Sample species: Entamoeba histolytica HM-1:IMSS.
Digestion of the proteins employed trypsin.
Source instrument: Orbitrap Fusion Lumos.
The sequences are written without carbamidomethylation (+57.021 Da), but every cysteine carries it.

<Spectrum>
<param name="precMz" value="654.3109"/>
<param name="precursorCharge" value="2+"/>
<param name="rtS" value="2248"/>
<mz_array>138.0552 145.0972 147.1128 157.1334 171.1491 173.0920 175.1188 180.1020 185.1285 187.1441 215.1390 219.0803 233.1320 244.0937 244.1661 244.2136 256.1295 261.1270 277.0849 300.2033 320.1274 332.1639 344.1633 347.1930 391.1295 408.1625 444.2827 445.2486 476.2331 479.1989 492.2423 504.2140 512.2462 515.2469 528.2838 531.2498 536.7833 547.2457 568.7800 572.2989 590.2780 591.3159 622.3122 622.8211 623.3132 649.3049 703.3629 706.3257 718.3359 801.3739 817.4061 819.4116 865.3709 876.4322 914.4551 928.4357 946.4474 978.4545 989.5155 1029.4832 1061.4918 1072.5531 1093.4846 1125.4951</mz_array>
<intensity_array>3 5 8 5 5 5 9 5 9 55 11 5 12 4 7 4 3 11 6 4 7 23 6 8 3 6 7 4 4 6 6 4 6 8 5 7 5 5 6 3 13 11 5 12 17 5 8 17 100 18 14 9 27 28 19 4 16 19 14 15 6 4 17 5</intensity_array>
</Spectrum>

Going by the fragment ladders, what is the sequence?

The 2+ precursor ion, m/z 654.3109, has neutral mass 1306.607 Da.

From a start of water plus a proton (19.018), the y ions read from the C-terminal end:
y1 147.1128: +128.0950 = K
y3 347.1930: +200.0802 = possibly A + E
y4 476.2331: +129.0401 = E
y5 590.2780: +114.0449 = N
y6 703.3629: +113.0849 = L/I
y7 817.4061: +114.0432 = N
y8 946.4474: +129.0413 = E
y9 1093.4846: +147.0372 = M(+15.99)
Difference between MH+ and the last y ion: 214.13 = possibly L/I + T

Together the steps give <gap 214.13>M[Oxidation]ENLNE<gap 200.0802>K, with each open stretch written as its mass. L = Leu or Ile.

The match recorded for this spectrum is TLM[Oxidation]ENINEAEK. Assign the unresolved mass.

Gap 214.13 -> TL (214.132)
Gap 200.0802 -> AE (200.080)
Total: 1306.607 Da calculated, 1306.607 Da from the precursor.

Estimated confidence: 0.99
Labelled peaks: 147.1128 (y1) | 187.1441 (a2) | 215.1390 (b2) | 344.1633 (b3-H2O) | 347.1930 (y3) | 391.1295 (int(M[Oxidation]EN)) | 476.2331 (y4) | 504.2140 (int(LM[Oxidation]EN)) | 515.2469 (y9-CH4SO²⁺) | 547.2457 (y9²⁺) | 590.2780 (y5) | 622.3122 (parent-CH4SO²⁺) | 703.3629 (y6) | 817.4061 (y7) | 928.4357 (y8-H2O) | 946.4474 (y8) | 1029.4832 (y9-CH4SO) | 1093.4846 (y9)
Probably mixed in: LAM[Oxidation]IM[Oxidation]PETSER (2+), giving 175.1188 (y1) | 185.1285 (b2) | 332.1639 (b3) | 445.2486 (b4) | 492.2423 (y4) | 718.3359 (y6) | 865.3709 (y7) | 978.4545 (y8) | 1125.4951 (y9)